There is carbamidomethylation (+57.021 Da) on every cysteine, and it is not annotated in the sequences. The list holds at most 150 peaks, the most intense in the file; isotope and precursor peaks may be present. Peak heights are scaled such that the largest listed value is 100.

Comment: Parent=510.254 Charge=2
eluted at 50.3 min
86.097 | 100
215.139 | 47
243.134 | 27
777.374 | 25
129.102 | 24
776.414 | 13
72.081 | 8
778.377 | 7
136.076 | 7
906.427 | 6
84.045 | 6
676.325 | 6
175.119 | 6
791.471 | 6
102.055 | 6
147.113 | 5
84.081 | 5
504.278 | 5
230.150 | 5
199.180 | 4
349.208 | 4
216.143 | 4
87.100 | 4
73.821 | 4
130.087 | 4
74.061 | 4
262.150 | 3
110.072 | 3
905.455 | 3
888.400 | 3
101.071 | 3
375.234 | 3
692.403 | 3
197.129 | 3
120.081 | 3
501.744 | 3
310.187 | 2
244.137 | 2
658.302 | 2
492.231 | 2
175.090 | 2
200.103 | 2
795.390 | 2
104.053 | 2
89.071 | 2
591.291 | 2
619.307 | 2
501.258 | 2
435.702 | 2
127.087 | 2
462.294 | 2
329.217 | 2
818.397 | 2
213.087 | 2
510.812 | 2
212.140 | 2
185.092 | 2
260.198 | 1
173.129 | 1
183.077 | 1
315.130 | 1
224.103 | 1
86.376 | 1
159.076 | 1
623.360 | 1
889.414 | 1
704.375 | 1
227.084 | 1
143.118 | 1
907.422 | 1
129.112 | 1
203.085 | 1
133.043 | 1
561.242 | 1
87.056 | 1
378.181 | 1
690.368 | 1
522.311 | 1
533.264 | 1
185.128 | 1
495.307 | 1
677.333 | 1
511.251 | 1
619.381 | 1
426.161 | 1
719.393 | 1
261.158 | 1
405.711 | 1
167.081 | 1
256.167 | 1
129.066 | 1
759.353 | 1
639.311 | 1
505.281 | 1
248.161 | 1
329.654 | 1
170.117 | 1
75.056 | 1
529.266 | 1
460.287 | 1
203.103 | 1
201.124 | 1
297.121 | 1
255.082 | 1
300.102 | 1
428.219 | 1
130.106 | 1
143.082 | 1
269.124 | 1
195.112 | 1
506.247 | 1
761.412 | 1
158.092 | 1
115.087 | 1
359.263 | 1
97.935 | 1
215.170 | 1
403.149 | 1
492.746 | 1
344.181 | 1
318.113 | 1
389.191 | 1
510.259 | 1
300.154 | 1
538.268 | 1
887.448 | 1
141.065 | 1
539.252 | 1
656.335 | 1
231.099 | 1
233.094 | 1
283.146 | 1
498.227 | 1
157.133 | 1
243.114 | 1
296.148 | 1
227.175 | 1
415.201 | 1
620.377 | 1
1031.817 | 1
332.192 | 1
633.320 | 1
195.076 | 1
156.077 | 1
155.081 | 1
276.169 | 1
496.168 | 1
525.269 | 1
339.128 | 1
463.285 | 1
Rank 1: IETGDELSR (very high, 99%)
Elemental formula: C41H70N12O18
Calculated mass: 1018.4931 Da
Matched intensity: 60%
Bonds covered: 8 of 8
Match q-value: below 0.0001
Taxon: Nematostella vectensis
Precursor neutral mass: 1018.493 Da
Stretches of unproven order: none
Peak annotations: imm L/I at 86.097, a2 at 215.139, b2 at 243.134, y7 at 777.374, y7 13C at 778.377, y8 at 906.427, imm E-H2O at 84.045, y6 at 676.325, y1 at 175.119, imm E at 102.055, y4 at 504.278, a2 13C at 216.143, imm L/I 13C at 87.100, imm T at 74.061, y2 at 262.150, y8-H2O at 888.400, y3 at 375.234, p-NH3 2+ at 501.744, b2 13C at 244.137, y5 at 619.307, int ET-H2O at 213.087, int LS-CO at 173.129, int TG at 159.076, y8 13C at 907.422, imm R at 129.112, y6 13C at 677.333, y7-H2O at 759.353, y4 13C at 505.281, int ET-CO at 203.103, int LS at 201.124, y1-NH3 at 158.092, int ETGD at 403.149, b3 at 344.181, y7 2+ at 389.191, int TG-H2O at 141.065, int ET at 231.099, b5-H2O at 498.227

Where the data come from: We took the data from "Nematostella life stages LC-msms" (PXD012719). The biological source of the sample is Nematostella vectensis. Digestion protease: trypsin. Acquisition: HCD on Q Exactive.